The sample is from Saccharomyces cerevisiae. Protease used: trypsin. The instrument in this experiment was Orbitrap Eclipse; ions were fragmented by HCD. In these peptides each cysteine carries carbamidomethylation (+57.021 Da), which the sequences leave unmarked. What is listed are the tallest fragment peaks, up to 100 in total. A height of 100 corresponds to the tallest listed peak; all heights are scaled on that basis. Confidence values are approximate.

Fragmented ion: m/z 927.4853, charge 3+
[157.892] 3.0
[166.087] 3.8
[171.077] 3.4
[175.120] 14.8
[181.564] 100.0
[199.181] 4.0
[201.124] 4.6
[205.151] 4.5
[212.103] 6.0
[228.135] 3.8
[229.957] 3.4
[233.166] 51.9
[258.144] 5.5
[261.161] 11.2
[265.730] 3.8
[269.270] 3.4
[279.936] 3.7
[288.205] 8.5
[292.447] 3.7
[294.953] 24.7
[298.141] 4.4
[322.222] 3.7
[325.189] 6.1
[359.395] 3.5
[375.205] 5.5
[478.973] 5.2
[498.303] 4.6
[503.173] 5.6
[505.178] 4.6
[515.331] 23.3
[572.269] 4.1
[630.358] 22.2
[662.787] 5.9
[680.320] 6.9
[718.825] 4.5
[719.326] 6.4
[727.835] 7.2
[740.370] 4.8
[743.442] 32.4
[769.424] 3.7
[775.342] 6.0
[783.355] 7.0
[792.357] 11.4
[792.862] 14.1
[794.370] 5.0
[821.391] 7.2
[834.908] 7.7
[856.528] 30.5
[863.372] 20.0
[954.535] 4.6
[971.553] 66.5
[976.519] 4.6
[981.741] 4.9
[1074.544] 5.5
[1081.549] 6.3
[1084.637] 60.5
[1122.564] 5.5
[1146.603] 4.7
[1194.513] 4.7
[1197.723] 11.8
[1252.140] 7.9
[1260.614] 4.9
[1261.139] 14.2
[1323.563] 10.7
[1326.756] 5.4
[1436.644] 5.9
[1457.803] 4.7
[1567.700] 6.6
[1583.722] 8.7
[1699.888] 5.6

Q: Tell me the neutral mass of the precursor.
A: 2779.434 Da. Working: subtract the proton mass 1.00728 from the m/z, then multiply by 3.

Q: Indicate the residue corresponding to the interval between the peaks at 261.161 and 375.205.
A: A gap of 114.044 fits asparagine (N), residue mass 114.043.

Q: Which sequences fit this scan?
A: FINDGNK(+42.01)HLSGNDEIIDLIDNLLR
Conf.: very high, 99%

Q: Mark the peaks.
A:
y1: 175.120
y2: 288.205
y4: 515.331
y5: 630.358
y6: 743.442
y7: 856.528
y8: 971.553
y9: 1084.637
y10: 1197.723
y11: 1326.756
y15: 1699.888
b2: 261.161
b3: 375.205
b9: 1081.549
b13(2+): 727.835
b14: 1583.722
b14(2+): 792.357
y4-17: 498.303
y8-17: 954.535
y13-18(2+): 769.424
y22-17(2+): 1252.140
b13-18: 1436.644
b13-18(2+): 718.825
b13-17(2+): 719.326
b14-18(2+): 783.355
a2: 233.166
internal LS: 201.124
internal IN: 228.135
internal LSG: 258.144
b14(2+) iso1: 792.862

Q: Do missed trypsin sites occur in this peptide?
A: No.

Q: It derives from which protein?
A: Casein kinase II subunit alpha (CKA1, P15790), residues 322 to 345.

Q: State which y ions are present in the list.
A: y1, y2, y4, y5, y6, y7, y8, y9, y10, y11 and y15.